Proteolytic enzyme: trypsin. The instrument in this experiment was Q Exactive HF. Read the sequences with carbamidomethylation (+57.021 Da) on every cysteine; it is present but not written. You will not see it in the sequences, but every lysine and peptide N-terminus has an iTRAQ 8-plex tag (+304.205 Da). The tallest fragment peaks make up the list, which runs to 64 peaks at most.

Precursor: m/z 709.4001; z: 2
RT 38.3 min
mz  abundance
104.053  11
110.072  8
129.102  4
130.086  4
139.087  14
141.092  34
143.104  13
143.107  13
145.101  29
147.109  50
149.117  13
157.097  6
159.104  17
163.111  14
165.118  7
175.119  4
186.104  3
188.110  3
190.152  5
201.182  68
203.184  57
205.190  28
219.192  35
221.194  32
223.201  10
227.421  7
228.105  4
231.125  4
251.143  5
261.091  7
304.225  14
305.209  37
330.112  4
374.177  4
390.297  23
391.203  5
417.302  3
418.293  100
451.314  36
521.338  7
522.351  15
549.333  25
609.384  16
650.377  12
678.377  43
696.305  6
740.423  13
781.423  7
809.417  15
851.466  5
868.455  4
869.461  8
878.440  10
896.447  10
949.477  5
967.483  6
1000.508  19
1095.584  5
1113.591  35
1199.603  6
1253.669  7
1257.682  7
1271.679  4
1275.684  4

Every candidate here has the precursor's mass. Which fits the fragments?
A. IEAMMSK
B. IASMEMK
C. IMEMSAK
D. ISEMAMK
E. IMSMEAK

C fits best. The counts of b and y ions that match are 4 for A, 4 for B, 12 for C, 4 for D and 8 for E.

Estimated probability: 99%
Assignments: 104.053 = immonium M; 305.209 = whole tag; 390.297 = a1; 418.293 = b1; 451.314 = y1; 521.338 = a2; 522.351 = y2; 549.333 = b2; 609.384 = y3; 650.377 = a3; 678.377 = b3; 740.423 = y4; 781.423 = a4; 809.417 = b4; 868.455 = a5; 869.461 = y5; 878.440 = b5-H2O; 896.447 = b5; 949.477 = b6-H2O; 967.483 = b6; 1000.508 = y6